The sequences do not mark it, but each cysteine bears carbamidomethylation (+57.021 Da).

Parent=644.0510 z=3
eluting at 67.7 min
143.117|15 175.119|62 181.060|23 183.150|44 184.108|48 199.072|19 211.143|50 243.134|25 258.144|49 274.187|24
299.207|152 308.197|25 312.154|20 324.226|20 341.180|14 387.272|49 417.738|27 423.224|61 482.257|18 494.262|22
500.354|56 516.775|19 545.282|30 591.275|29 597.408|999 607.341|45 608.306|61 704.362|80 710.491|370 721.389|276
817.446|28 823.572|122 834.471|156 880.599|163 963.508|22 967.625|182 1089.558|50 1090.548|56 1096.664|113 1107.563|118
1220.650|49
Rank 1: no confident match

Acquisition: Experimental condition: material: salivary glands (mature females); extract: soluble protein, trypsin digest. Digestion was done with trypsin. Measurements were performed with Q Exactive Plus as the instrument.